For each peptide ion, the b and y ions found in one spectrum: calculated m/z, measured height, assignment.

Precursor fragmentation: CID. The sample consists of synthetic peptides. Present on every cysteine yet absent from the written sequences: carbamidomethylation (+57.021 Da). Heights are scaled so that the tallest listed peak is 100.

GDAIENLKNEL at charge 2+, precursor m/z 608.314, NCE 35
173.056 → 1 [b2]
244.093 → 13 [b3]
261.145 → 2 [y2]
357.177 → 13 [b4]
375.187 → 7 [y3]
421.224 → 1 [b8++]
430.230 → 1 [y7++]
478.246 → 4 [b9++]
486.219 → 16 [b5]
503.282 → 32 [y4]
522.290 → 7 [y9++]
542.767 → 100 [b10++]
579.804 → 10 [y10++]
600.262 → 36 [b6]
616.366 → 6 [y5]
713.346 → 21 [b7]
730.409 → 22 [y6]
841.441 → 16 [b8]
859.452 → 36 [y7]
955.484 → 11 [b9]
972.536 → 5 [y8]
1043.573 → 1 [y9]
1084.527 → 16 [b10]

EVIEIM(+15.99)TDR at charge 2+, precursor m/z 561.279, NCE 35
175.119 → 3 [y1]
229.118 → 16 [b2]
269.618 → 1 [y4++]
290.146 → 9 [y2]
326.160 → 2 [y5++]
342.202 → 7 [b3]
391.194 → 50 [y3]
447.223 → 72 [y7++]
471.245 → 10 [b4]
496.758 → 1 [y8++]
538.229 → 100 [y4]
584.329 → 7 [b5]
651.313 → 81 [y5]
731.364 → 4 [b6]
780.356 → 80 [y6]
832.412 → 2 [b7]
893.440 → 40 [y7]
947.439 → 2 [b8]
992.508 → 1 [y8]

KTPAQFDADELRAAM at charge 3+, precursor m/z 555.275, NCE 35
150.058 → 1 [y1]
164.105 → 1 [b3++]
221.095 → 2 [y2]
230.150 → 1 [b2]
281.163 → 1 [y5++]
292.133 → 2 [y3]
327.203 → 1 [b3]
337.187 → 1 [b6++]
345.684 → 1 [y6++]
394.701 → 2 [b7++]
398.240 → 1 [b4]
403.197 → 4 [y7++]
430.219 → 4 [b8++]
438.716 → 2 [y8++]
448.234 → 12 [y4]
487.733 → 7 [b9++]
496.229 → 3 [y9++]
526.298 → 6 [b5]
561.318 → 13 [y5]
569.763 → 3 [y10++]
608.796 → 10 [b11++]
633.793 → 1 [y11++]
669.311 → 1 [y12++]
673.367 → 2 [b6]
686.846 → 13 [b12++]
690.360 → 7 [y6]
717.838 → 3 [y13++]
722.365 → 23 [b13++]
757.884 → 100 [b14++]
768.362 → 2 [y14++]
788.394 → 3 [b7]
805.387 → 5 [y7]
859.431 → 3 [b8]
876.424 → 2 [y8]
974.458 → 1 [b9]
991.451 → 1 [y9]
1103.500 → 1 [b10]
1138.520 → 1 [y10]
1266.578 → 1 [y11]

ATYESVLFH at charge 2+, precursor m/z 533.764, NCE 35
156.077 → 2 [y1]
173.092 → 11 [b2]
258.152 → 1 [y4++]
303.145 → 16 [y2]
336.155 → 2 [b3]
366.190 → 1 [y6++]
416.229 → 35 [y3]
447.721 → 100 [y7++]
465.198 → 21 [b4]
498.245 → 8 [y8++]
515.298 → 25 [y4]
552.230 → 7 [b5]
602.330 → 62 [y5]
651.298 → 10 [b6]
731.372 → 38 [y6]
764.383 → 8 [b7]
894.436 → 64 [y7]
911.451 → 3 [b8]
995.483 → 1 [y8]

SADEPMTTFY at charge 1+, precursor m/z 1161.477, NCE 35
329.150 → 1 [y2]
403.146 → 1 [b4]
430.197 → 1 [y3]
500.199 → 2 [b5]
531.245 → 2 [y4]
631.239 → 12 [b6]
662.285 → 1 [y5]
732.287 → 18 [b7]
759.338 → 87 [y6]
833.335 → 52 [b8]
888.381 → 6 [y7]
980.403 → 100 [b9]
1003.408 → 2 [y8]
1074.445 → 1 [y9]

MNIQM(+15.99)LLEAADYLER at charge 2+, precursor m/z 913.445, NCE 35
304.162 → 7 [y2]
359.175 → 5 [b3]
417.246 → 15 [y3]
419.209 → 1 [y7++]
487.233 → 3 [b4]
540.272 → 1 [y9++]
580.309 → 28 [y4]
634.269 → 6 [b5]
670.332 → 1 [y11++]
695.336 → 61 [y5]
734.361 → 14 [y12++]
747.353 → 13 [b6]
766.373 → 67 [y6]
790.903 → 15 [y13++]
837.410 → 88 [y7]
847.925 → 4 [y14++]
860.437 → 30 [b7]
966.453 → 100 [y8]
989.479 → 30 [b8]
1060.517 → 30 [b9]
1079.537 → 60 [y9]
1131.554 → 29 [b10]
1192.621 → 33 [y10]
1246.581 → 16 [b11]
1339.656 → 35 [y11]
1409.644 → 15 [b12]
1467.715 → 15 [y12]
1522.728 → 13 [b13]
1580.799 → 5 [y13]
1651.771 → 5 [b14]

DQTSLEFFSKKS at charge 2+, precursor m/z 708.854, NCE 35
234.145 → 20 [y2]
244.093 → 38 [b2]
345.140 → 24 [b3]
362.240 → 12 [y3]
372.208 → 1 [y6++]
432.173 → 5 [b4]
449.272 → 33 [y4]
493.271 → 7 [y8++]
536.787 → 11 [y9++]
545.257 → 7 [b5]
587.311 → 79 [y10++]
592.285 → 3 [b10++]
596.340 → 44 [y5]
651.340 → 100 [y11++]
656.333 → 65 [b11++]
674.299 → 24 [b6]
743.409 → 74 [y6]
821.368 → 20 [b7]
872.451 → 74 [y7]
968.436 → 41 [b8]
985.535 → 48 [y8]
1055.468 → 24 [b9]
1072.567 → 81 [y9]
1173.615 → 77 [y10]
1183.563 → 21 [b10]
1311.658 → 1 [b11]

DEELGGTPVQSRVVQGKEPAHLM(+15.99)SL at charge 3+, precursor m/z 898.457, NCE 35
344.178 → 1 [y6++]
366.169 → 1 [y3]
374.119 → 10 [b3]
457.226 → 1 [y8++]
479.253 → 2 [y4]
487.203 → 4 [b4]
521.273 → 1 [y9++]
544.225 → 2 [b5]
549.784 → 1 [y10++]
601.246 → 1 [b6]
613.814 → 1 [y11++]
616.312 → 2 [y5]
635.307 → 1 [b12++]
663.348 → 1 [y12++]
687.349 → 1 [y6]
702.294 → 6 [b7]
712.882 → 1 [y13++]
734.376 → 1 [b14++]
784.402 → 11 [y7]
790.932 → 2 [y14++]
798.405 → 2 [b15++]
799.347 → 2 [b8]
834.448 → 5 [y15++]
890.963 → 1 [b17++]
913.445 → 3 [y8]
948.012 → 1 [y17++]
955.484 → 9 [b18++]
996.538 → 75 [y18++]
1004.011 → 1 [b19++]
1026.474 → 1 [b10]
1039.529 → 3 [b20++]
1041.540 → 2 [y9]
1047.062 → 10 [y19++]
1075.573 → 28 [y20++]
1098.561 → 6 [y10]
1104.084 → 100 [y21++]
1108.059 → 10 [b21++]
1113.506 → 1 [b11]
1160.626 → 25 [y22++]
1164.601 → 6 [b22++]
1225.147 → 8 [y23++]
1226.620 → 3 [y11]
1269.607 → 1 [b12]
1281.635 → 1 [b24++]
1289.668 → 1 [y24++]
1325.688 → 1 [y12]
1368.675 → 1 [b13]
1424.757 → 1 [y13]
1467.744 → 2 [b14]
1580.858 → 1 [y14]
1595.802 → 1 [b15]
1652.824 → 1 [b16]
1667.890 → 1 [y15]
1795.948 → 1 [y16]
1909.961 → 1 [b18]